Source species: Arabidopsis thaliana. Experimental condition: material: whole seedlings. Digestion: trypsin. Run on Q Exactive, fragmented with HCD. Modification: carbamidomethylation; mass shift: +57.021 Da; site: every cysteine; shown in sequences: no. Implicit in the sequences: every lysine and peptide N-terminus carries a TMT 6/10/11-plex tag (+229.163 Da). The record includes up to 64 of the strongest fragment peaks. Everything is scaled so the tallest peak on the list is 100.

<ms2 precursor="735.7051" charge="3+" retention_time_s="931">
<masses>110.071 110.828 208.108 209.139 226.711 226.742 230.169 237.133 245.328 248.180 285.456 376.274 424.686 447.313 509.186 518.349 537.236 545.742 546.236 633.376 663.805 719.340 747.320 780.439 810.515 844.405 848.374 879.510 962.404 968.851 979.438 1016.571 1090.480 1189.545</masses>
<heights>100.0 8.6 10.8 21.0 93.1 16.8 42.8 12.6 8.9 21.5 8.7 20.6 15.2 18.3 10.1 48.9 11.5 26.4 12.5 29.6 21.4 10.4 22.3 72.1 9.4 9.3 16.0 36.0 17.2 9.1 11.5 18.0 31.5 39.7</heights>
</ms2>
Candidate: DNCQTNQVHVFDAAK
Confidence in the match: very strong, 99%
Modified residues: only the fixed ones
Calculated monoisotopic mass: 2204.1050 Da
Mass error: -5.2 ppm
Share of listed intensity explained: 67%
Bond coverage: 11 of 14
Observed mass: 2204.093 Da
Identified fragments:
110.071 H immonium
780.439 y5
518.349 y3
230.169 intact tag
1189.545 b8
879.510 y6
1090.480 b7
633.376 y4
747.320 b4
663.805 b9++
209.139 internal VH-CO
376.274 y1
447.313 y2
1016.571 y7
962.404 b6
848.374 b5
237.133 internal VH
719.340 a4